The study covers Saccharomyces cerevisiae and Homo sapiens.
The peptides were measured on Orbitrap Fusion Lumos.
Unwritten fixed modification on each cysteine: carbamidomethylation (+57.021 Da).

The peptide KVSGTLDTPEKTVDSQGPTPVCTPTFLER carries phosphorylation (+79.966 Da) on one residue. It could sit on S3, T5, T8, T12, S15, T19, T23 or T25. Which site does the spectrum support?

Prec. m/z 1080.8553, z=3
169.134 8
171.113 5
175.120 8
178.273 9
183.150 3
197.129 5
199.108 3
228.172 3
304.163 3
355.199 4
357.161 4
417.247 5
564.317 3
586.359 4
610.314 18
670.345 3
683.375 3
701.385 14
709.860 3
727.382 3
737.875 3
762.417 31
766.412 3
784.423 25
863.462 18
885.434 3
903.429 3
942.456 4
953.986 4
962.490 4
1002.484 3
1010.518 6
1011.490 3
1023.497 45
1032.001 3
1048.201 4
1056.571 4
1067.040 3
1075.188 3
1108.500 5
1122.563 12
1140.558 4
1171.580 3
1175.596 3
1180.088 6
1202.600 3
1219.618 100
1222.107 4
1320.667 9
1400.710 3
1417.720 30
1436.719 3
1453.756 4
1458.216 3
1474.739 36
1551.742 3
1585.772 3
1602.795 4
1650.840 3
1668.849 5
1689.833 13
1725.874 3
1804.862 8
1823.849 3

Compatible with b6 at 586.359 and b7 at 701.385: T8. Not compatible: T5. The modification must be on T8, not on T12, to fit y19 2+ at 1067.040, b10 at 1108.500 and y21 2+ at 1180.088. The site that agrees with b6 at 586.359 and b7 at 701.385 is T8 and not S3. The modification is assigned to T8: KVSGTLDT(ph)PEKTVDSQGPTPVCTPTFLER.

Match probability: 99%
Assigned peaks: 175.12 y1 +R, 304.16 y2 +E, 417.25 y3 +L, 564.32 y4 +F, 762.42 y6 +PT, 863.46 y7 +T, 1023.50 y8 +C, 1122.56 y9 +V, 1219.62 y10 +P, 610.31 y10 2+, 1320.67 y11 +T, 1417.72 y12 +P, 1474.74 y13 +G, 737.88 y13 2+, 1602.80 y14 +Q, 1689.83 y15 +S, 1804.86 y16 +D, 1067.04 y19 2+ +KTV, 1180.09 y21 2+ +PE, 228.17 b2 +KV, 586.36 b6, 701.39 b7 +D, 1108.50 b10 +T(ph)PE, 1436.72 b13 +KTV, 1551.74 b14 +D, 1823.85 b17 +SQG, 1202.60 y10-NH3, 1585.77 y14-NH3, 1171.58 y21-NH3 2+, 1458.22 y27-H3PO4 2+, 355.20 b4-NH3, 683.38 b7-H2O, 784.42 b8-H3PO4, 1010.52 b10-H3PO4, 1453.76 b14-H3PO4, 727.38 b14-H3PO4 2+, 1668.85 b16-H3PO4, 1725.87 b17-H3PO4, 903.43 b17-H2O 2+, 962.49 b19-H3PO4 2+, 1140.56 b22-H3PO4 2+, 1048.20 parent-H3PO4 3+, 1075.19 parent-NH3 3+, 169.13 internal-PV-CO, 171.11 internal-PT-CO, 197.13 internal-PV, 199.11 internal-PT, 357.16 internal-PVC, 670.35 internal-PEKTVD